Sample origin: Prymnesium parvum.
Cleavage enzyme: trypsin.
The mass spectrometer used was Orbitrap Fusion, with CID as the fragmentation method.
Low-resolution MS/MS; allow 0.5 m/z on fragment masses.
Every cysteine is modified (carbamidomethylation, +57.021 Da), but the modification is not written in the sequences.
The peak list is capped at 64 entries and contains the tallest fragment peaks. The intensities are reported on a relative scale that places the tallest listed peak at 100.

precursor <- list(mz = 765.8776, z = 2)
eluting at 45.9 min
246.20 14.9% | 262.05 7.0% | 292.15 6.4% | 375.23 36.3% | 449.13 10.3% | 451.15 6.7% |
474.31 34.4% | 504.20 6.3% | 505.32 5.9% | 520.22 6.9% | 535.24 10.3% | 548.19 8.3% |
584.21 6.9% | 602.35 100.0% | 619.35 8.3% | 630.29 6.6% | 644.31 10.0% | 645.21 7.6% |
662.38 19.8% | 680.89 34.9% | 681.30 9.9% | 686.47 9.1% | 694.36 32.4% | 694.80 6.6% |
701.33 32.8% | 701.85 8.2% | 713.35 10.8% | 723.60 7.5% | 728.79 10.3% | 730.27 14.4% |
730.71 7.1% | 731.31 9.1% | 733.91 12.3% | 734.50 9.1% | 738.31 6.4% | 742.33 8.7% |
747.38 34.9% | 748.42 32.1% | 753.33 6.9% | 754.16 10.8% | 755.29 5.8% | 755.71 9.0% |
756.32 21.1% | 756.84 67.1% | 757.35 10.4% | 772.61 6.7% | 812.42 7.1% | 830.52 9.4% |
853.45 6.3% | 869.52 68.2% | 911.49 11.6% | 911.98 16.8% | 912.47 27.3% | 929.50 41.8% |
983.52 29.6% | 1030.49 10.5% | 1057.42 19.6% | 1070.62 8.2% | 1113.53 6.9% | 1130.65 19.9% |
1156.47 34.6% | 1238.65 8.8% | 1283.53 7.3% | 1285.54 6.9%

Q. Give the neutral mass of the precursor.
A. Applying (m/z − 1.00728) × 2 yields 1529.741 Da.

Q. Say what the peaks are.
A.
246.20  y2
375.23  y3
474.31  y4
602.35  y5
701.33  y6
772.61  y7
869.52  y8
983.52  y9
1130.65  y10
630.29  y11^2
680.89  y12^2
548.19  b5
662.38  b6
830.52  b8
929.50  b9
1057.42  b10
1156.47  b11
1285.54  b12
1113.53  y10-NH3
644.31  b6-H2O
742.33  b7-NH3
812.42  b8-H2O
911.49  b9-H2O
912.47  b9-NH3
520.22  a5
756.84  precursor-H2O^2

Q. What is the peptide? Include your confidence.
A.
  AVTEM[Oxidation]NPAVQVEAR: high, 99%

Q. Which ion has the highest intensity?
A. You are looking at y5 at m/z 602.35, which corresponds to the last 5 residues (QVEAR), charge 1+.

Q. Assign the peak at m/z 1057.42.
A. Identity of m/z 1057.42: b10 - the first 10 residues (AVTEMNPAVQ), charge 1+.

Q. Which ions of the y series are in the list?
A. y2, y3, y4, y5, y6, y7, y8, y9, y10, y11 and y12.